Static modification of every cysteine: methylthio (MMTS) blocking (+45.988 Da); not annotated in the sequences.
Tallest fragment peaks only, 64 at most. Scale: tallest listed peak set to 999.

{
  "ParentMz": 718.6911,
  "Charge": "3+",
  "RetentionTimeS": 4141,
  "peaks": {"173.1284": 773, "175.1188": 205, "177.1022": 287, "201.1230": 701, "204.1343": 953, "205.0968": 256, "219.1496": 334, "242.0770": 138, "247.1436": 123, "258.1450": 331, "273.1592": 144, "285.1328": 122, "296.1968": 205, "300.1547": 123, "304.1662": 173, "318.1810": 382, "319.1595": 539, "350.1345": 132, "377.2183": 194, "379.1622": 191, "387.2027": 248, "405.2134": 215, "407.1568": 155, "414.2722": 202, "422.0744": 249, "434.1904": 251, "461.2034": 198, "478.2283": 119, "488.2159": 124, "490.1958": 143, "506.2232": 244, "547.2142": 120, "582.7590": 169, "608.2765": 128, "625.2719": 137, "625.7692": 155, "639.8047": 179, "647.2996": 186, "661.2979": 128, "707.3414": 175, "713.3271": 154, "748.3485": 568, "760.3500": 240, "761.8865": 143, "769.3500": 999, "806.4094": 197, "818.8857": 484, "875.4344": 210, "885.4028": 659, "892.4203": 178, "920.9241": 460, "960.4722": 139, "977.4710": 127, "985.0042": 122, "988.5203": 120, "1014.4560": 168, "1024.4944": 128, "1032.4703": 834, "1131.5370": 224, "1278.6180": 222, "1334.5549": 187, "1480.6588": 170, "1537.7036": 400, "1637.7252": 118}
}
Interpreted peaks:
  173.1284 a2
  177.1022 int(GF-CO)
  201.1230 b2
  204.1343 y2
  205.0968 int(GF)
  219.1496 int(FV-CO)
  247.1436 int(FV)
  258.1450 int(SLG)
  285.1328 int(FH)
  296.1968 b3-H2O
  304.1662 int(GFV)
  318.1810 int(LGF)
  319.1595 y3
  350.1345 int(SDF)
  405.2134 int(SLGF)
  407.1568 int(GSDF)
  434.1904 y4
  639.8047 y11²⁺
  647.2996 y6
  748.3485 y7
  760.3500 y14-H2O²⁺
  769.3500 y14²⁺
  818.8857 y15²⁺
  885.4028 y8
  892.4203 y16²⁺
  920.9241 y17²⁺
  977.4710 y18²⁺
  1014.4560 y9-H2O
  1032.4703 y9
  1131.5370 y10
  1278.6180 y11
  1480.6588 y13
  1537.7036 y14
Best match: LSLGFVGSDFVFHTNVDDGK
Reliability: 0.99
Monoisotopic mass: 2153.0429 Da
Precursor error: +4.0 ppm
Share of listed intensity explained: 70%
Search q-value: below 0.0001
Measured neutral mass: 2153.051 Da

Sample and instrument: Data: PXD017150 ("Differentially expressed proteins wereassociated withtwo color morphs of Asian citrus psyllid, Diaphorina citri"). The sample under study is from Diaphorina citri. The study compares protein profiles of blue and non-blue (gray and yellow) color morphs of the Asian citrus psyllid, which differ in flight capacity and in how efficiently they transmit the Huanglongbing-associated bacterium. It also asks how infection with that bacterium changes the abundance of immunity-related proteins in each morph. Proteins were cut into peptides with trypsin. Mass spectrometer: Q Exactive.